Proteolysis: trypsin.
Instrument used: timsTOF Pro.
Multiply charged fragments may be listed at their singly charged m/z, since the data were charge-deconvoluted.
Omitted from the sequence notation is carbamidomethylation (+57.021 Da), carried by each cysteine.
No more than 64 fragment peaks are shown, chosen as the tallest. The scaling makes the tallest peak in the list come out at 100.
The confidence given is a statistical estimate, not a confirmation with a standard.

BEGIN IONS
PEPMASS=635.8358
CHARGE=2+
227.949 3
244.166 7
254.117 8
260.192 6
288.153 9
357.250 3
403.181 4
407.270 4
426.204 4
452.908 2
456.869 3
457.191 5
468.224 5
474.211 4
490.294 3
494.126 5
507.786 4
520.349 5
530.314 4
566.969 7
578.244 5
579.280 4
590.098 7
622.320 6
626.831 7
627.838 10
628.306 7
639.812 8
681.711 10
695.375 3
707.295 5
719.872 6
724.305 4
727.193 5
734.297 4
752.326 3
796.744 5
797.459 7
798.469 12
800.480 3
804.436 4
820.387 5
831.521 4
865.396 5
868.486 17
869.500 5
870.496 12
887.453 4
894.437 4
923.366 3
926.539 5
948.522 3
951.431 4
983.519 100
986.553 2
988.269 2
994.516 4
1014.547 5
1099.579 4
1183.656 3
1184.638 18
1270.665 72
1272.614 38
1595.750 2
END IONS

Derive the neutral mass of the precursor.
Using (m/z − 1.00728) × 2, the mass is 1269.657 Da.

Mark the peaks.
260.192 (y2); 407.270 (y3); 520.349 (y4); 797.459 (y6); 868.486 (y7); 983.519 (y8); 1183.656 (y9); 288.153 (b2); 403.181 (b3); 474.211 (b4); 457.191 (b4-NH3); 734.297 (b6-NH3); 626.831 (p-H2O^2); 1270.665 (p)

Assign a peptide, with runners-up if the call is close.
1. SK[+72.0211]DAYNIFLK	good

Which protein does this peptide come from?
Leucine-rich PPR motif-containing protein, mitochondrial (Lrpprc, Q6PB66), residues 1047 to 1056.

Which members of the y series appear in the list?
y2, y3, y4, y6, y7, y8 and y9.

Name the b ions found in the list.
b2, b3 and b4.